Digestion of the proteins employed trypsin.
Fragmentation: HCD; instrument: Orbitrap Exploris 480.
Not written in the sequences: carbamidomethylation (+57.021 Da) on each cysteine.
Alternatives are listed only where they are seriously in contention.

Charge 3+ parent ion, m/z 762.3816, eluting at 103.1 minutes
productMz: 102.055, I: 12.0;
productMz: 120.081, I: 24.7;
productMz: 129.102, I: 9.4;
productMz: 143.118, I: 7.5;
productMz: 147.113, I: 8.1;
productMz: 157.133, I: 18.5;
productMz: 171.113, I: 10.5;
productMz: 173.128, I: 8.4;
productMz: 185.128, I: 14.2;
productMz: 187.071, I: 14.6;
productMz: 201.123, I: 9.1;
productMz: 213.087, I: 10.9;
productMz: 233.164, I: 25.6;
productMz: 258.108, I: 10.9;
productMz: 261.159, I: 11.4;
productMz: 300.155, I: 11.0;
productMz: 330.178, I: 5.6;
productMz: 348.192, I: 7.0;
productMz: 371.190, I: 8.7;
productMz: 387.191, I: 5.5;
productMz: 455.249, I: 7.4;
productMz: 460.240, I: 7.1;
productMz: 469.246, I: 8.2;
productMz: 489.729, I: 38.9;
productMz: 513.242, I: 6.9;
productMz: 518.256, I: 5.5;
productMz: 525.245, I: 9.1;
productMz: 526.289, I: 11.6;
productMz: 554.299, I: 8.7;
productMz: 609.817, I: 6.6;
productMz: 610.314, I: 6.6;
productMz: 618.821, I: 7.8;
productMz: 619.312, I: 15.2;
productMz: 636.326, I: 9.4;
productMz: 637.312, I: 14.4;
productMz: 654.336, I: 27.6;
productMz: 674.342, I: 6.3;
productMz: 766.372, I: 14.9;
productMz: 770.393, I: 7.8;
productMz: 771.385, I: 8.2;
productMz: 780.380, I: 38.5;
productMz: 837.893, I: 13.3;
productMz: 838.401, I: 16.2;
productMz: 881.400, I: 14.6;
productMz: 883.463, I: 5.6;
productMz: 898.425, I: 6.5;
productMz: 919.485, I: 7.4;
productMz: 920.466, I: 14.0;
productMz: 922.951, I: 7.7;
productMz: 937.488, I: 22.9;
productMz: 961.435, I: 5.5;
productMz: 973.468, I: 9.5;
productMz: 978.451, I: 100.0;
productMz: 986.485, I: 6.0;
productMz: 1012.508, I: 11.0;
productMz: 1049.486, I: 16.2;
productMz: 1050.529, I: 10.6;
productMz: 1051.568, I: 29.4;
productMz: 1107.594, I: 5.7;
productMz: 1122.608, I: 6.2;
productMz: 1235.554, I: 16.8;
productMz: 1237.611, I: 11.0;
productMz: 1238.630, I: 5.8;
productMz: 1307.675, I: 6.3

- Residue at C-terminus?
  K, lysine.

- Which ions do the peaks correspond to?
  - y8+, 978.451
- y8++, 489.729
- b5+, 654.336
- F immonium, 120.081
- b8+, 937.488
- y11+, 1235.554
- y9+, 1049.486
- y6+, 766.372
- y7+, 881.400
- internal-GE, 187.071
- b5-NH3+, 637.312
- b8-NH3+, 920.466
- E immonium, 102.055
- internal-LGE, 300.155
- internal-PD, 213.087
- internal-GEA, 258.108
- internal-LG, 171.113
- b5-H2O+, 636.326
- y1-H2O+, 129.102
- y9++, 525.245
- b10++, 554.299
- internal-LGEA, 371.190
- b8++, 469.246
- y1+, 147.113
- b11++, 618.821
- internal-LG-CO, 143.118
- b8-H2O+, 919.485
- b8-H2O++, 460.240
- b11-NH3++, 610.314
- b11-H2O++, 609.817
- b12+, 1307.675
- b10+, 1107.594
- y4+, 518.256

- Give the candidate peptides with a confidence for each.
  * QQFHIPSVLGEAPDFTDQQK | 0.99
Likely also present: FLSLEEQSLDAPAITRPPHY, charge 3, m/z 762.06; its peaks: b2+ 261.159, b3+ 348.192, y4+ 513.242, y6+ 770.393, y9+ 1051.568, y10+ 1122.608